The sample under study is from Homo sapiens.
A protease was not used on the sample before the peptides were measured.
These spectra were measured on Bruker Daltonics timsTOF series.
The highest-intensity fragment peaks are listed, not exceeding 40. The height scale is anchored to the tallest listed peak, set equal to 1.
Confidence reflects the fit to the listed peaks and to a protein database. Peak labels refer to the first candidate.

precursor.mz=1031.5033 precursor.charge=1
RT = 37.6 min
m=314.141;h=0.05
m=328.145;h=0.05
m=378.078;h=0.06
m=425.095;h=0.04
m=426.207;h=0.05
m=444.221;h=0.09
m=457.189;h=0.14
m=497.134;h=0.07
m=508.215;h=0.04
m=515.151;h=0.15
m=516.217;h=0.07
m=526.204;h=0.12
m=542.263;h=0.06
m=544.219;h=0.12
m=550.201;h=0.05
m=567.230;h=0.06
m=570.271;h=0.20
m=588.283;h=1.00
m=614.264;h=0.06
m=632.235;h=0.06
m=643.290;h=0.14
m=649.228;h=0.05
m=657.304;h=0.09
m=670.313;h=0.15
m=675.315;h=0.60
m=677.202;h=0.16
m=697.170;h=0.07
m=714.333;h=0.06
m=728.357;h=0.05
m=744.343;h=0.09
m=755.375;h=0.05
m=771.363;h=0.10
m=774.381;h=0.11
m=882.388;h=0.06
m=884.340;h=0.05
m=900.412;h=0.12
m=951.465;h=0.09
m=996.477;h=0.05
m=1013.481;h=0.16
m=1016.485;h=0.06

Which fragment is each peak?
  328.145 internal-PET
  426.207 b4-H2O
  444.221 b4
  457.189 internal-PETE
  570.271 y5-H2O
  588.283 y5
  657.304 y6-H2O
  670.313 b6
  675.315 y6
  771.363 b7
  774.381 y7
  882.388 b8-H2O
  900.412 b8
  1013.481 prec-H2O

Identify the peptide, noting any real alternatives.
WAVSPETEL
Confidence: fairly confident
Next best: -

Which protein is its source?
ICOS ligand (ICOSLG, O75144), residues 290 to 298.

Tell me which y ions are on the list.
y5, y6 and y7.

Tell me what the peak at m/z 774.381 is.
m/z 774.381 is due to y7, that is, the last 7 residues (VSPETEL), charge 1+.

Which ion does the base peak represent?
m/z 588.283 is assigned as y5, that is, the last 5 residues (PETEL), charge 1+.